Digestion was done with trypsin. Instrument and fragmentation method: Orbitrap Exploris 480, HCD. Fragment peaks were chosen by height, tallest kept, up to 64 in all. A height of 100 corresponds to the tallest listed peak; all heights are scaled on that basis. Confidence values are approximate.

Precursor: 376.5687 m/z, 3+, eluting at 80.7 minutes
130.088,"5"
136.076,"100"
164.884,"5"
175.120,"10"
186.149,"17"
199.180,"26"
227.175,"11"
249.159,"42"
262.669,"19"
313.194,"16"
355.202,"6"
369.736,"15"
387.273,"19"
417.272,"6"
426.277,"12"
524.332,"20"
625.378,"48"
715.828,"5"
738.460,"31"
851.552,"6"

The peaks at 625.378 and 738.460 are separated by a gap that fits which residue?
The residue mass of leucine or isoleucine (L/I) is 113.084, which matches the gap of 113.082.

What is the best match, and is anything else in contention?
1. YIILTHVIR (confidence 0.99)

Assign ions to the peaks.
136.076 immonium Y | 625.378 y5 | 249.159 a2 | 738.460 y6 | 199.180 int(II-CO) | 524.332 y4 | 262.669 y4++ | 387.273 y3 | 313.194 y5++ | 369.736 y6++ | 426.277 y7++ | 227.175 int(II) | 175.120 y1 | 851.552 y7 | 417.272 y7-H2O++

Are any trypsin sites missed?
It has none.

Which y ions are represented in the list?
y1, y3, y4, y5, y6 and y7.